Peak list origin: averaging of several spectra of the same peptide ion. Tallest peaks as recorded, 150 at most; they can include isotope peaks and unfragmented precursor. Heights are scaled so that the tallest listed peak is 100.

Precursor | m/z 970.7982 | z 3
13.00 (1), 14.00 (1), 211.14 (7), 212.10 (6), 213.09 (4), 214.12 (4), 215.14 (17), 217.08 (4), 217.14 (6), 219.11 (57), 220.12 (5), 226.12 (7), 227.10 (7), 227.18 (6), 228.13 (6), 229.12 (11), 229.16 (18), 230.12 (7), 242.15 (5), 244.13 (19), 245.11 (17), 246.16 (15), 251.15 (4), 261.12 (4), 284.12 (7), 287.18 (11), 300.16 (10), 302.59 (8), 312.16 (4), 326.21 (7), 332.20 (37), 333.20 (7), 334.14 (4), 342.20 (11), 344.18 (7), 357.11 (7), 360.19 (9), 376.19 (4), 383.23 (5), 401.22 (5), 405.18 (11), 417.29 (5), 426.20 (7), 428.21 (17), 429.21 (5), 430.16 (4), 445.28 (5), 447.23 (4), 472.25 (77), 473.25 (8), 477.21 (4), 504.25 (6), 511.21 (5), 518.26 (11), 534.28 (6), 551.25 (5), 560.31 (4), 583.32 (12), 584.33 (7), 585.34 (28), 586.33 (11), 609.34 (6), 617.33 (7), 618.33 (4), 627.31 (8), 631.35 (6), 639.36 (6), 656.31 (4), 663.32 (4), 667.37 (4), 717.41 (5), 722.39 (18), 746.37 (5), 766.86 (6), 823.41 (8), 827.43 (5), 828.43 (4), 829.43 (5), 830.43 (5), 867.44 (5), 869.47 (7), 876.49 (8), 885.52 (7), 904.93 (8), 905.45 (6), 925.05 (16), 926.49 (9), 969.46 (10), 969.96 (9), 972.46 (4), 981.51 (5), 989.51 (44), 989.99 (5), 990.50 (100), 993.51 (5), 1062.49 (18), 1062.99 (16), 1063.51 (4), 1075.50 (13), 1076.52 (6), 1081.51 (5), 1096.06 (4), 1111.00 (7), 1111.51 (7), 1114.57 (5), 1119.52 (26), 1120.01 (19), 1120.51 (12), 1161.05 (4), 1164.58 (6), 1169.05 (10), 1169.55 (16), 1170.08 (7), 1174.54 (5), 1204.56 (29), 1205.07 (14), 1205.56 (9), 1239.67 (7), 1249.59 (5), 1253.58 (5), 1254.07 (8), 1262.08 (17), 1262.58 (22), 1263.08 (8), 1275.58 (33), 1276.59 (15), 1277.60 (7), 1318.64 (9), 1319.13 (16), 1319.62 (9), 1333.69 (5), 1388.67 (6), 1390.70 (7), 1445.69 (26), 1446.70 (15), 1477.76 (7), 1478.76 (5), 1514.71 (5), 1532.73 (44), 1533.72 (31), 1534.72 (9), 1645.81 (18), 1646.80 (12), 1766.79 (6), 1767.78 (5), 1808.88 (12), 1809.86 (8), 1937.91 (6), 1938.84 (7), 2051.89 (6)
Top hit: FAIIDAVNGEEYLSGLAEC(mmts)FHLPEAR - 90%
Modified residues: methylthio (MMTS) blocking on C19; Calculated mass: 2909.3728 Da; Explained intensity: 20%; Backbone bonds with an ion: 10 of 25; From protein: Acetate kinase (ackA, P0A6A3); Location: 18-43; Order taken from the database: F1-A2, V7-C19, P23-E24, A25-R26
Marked peaks: y2 = 246.16; y4 = 472.25; y5 = 585.34; y6 = 722.39; y7 = 869.47; b2 = 219.11; b3 = 332.20; b4 = 445.28; b5 = 560.31; b6 = 631.35; b8-17 = 827.43; a4 = 417.29; internal GLA = 242.15; internal IDA = 300.16; internal IID = 342.20; internal NGEE = 430.16; b2 iso1 = 220.12; b3 iso1 = 333.20; y4 iso1 = 473.25; b8-17 iso1 = 828.43

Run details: Species of origin: Escherichia coli. Fragmentation = HCD.